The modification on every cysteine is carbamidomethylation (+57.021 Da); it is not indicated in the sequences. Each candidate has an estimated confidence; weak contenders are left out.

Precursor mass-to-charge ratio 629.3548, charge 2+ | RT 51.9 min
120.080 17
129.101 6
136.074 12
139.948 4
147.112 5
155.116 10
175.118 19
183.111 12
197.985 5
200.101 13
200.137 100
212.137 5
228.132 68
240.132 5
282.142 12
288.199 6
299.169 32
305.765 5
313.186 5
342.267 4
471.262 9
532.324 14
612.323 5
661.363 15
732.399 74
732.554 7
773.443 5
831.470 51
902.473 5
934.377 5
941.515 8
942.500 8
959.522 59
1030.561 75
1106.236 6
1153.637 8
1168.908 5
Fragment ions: {"175.118": "y(1)+", "288.199": "y(2)+", "532.324": "y(4)+", "661.363": "y(5)+", "732.399": "y(6)+", "831.470": "y(7)+", "959.522": "y(8)+", "1030.561": "y(9)+", "228.132": "b(2)+", "299.169": "b(3)+", "941.515": "y(8)-H2O+", "942.500": "y(8)-NH3+", "471.262": "y(8)-H2O++", "282.142": "b(3)-NH3+", "200.137": "a(2)+", "200.101": "internal-AQ", "313.186": "internal-LAQ"}
Possible identities:
* NLAQVAELMIR (0.99)
Modifications: none; Calculated monoisotopic mass: 1256.6911 Da; Mass error: +3.1 ppm; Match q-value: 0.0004

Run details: Protein cleavage by trypsin. How were the spectra acquired? On Orbitrap Exploris 480, using HCD.